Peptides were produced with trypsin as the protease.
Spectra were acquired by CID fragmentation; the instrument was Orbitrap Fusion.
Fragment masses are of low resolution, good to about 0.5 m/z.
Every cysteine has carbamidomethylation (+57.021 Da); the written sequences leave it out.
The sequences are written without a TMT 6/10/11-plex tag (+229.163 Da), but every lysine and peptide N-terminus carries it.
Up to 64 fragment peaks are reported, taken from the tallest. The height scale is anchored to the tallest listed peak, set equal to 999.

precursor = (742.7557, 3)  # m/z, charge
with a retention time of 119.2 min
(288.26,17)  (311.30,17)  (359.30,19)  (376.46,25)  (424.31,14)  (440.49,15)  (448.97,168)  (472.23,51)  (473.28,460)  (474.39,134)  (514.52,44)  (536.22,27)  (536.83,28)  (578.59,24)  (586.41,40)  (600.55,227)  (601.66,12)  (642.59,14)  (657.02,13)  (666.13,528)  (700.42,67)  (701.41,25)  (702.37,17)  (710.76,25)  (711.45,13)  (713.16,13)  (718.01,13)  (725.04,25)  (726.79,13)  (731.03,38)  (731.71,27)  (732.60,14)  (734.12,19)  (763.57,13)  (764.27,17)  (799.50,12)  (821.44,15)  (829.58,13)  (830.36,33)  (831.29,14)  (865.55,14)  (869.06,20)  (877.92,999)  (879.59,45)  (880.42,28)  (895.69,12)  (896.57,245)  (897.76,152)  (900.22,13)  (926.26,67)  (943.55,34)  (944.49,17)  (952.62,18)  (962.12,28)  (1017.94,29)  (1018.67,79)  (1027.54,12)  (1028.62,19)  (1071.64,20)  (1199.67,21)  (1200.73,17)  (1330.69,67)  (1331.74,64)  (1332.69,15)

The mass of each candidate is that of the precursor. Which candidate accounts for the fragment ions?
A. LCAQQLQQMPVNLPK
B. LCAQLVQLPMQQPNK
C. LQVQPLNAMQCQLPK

The answer is A. Matched b and y ions by option: 17 for A, 5 for B and 3 for C.

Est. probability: 0.99
Annotated peaks: 448.97 y6²⁺, 472.23 b6²⁺, 473.28 y2, 474.39 y2 13C, 514.52 y7²⁺, 536.22 b7²⁺, 578.59 y8²⁺, 586.41 y3, 600.55 b8²⁺, 666.13 b9²⁺, 700.42 y4, 701.41 y4 13C, 830.36 b5, 831.29 b5 13C, 877.92 b13²⁺, 879.59 y6-NH3, 880.42 y6-NH3 13C, 896.57 y6, 897.76 y6 13C, 926.26 b14²⁺, 943.55 b6, 944.49 b6 13C, 1199.67 b8, 1200.73 b8 13C, 1330.69 b9, 1331.74 b9 13C